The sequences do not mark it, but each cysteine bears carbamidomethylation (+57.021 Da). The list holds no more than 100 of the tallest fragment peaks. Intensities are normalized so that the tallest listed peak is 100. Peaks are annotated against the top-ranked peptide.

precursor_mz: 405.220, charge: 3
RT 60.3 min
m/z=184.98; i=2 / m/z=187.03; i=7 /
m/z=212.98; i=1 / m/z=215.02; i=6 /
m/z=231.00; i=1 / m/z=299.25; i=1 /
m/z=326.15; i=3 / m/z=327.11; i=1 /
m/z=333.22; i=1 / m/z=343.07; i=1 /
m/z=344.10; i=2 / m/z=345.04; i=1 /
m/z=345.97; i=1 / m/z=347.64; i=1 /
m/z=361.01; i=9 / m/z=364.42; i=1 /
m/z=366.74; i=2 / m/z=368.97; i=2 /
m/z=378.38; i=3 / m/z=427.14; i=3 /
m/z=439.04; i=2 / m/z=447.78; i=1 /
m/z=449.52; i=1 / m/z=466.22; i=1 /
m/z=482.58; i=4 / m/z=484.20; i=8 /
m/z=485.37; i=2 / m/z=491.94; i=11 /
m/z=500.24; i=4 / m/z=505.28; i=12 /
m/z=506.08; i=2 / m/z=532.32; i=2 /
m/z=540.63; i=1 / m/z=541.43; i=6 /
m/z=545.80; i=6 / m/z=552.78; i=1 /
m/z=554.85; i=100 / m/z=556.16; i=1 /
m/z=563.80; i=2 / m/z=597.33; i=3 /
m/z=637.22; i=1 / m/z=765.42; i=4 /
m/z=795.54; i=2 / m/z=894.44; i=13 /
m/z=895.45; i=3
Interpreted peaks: 500.24 (y8²⁺); 215.02 (b2 +DV); 344.10 (b3 +E); 505.28 (b8²⁺); 554.85 (b9²⁺ +V); 361.01 (y9-H2O³⁺); 326.15 (b3-H2O); 545.80 (b9-H2O²⁺)
Potential peptides:
- DVEKKVYFVS [strong]
Molecular formula: C57H88N12O17
Calculated mass: 1212.6390 Da
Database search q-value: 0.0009
Observed mass: 1212.638 Da
Residues whose order the peaks leave open: D1-V2, K4-F8

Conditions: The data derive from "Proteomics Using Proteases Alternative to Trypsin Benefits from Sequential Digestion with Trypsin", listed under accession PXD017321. Species: Schizosaccharomyces pombe OY26. Sample details: strain: oy26; material: whole cell lysate; extract: in-gel digest with AspN. The proteins underwent Asp-N digestion. Acquisition: CID on LTQ Orbitrap Elite. Fragment tolerance: 0.5 m/z.